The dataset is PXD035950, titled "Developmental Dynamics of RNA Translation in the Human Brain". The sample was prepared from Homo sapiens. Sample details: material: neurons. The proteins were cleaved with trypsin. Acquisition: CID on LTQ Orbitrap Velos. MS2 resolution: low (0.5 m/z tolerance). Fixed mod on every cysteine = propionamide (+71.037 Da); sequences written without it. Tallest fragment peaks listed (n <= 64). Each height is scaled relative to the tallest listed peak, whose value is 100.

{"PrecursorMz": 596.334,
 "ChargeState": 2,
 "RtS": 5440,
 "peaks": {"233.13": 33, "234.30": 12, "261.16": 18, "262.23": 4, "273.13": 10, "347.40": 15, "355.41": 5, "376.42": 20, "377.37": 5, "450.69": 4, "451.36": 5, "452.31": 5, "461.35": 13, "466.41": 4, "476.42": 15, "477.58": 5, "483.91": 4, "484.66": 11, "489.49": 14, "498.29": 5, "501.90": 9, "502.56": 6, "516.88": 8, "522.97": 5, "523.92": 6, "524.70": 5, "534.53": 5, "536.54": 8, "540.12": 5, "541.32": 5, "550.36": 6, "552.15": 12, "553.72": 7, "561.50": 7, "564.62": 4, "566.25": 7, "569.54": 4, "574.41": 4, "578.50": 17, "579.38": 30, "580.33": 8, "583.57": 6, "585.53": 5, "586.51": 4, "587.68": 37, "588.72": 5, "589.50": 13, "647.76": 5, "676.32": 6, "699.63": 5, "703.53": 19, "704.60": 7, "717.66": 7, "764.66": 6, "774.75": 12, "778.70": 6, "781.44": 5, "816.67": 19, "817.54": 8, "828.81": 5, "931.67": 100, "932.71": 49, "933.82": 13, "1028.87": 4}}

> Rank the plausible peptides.
FLDLNLELSK - 99%

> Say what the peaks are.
{"y8": 931.67, "y8+i": 932.71, "precursor-H2O^2": 587.68, "a2": 233.13, "b3": 376.42, "y6": 703.53, "y7": 816.67, "b2": 261.16, "y3": 347.40, "y4": 476.42, "b4": 489.49, "y5": 589.50, "a4": 461.35, "y2": 234.30, "y7+i": 817.54, "y6+i": 704.60, "y4+i": 477.58, "b3+i": 377.37, "y9^2": 522.97, "b5-H2O": 585.53, "y8^2": 466.41}

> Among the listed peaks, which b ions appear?
b2, b3 and b4.

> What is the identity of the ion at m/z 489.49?
m/z: 489.49 | Ion: b4 | Description: the first 4 residues (FLDL), charge 1+

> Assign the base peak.
Peak m/z 931.67 -> y8: the last 8 residues (DLNLELSK), charge 1+.

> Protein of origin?
NADH dehydrogenase [ubiquinone] flavoprotein 3, mitochondrial (NDUFV3, P56181), residues 84 to 93.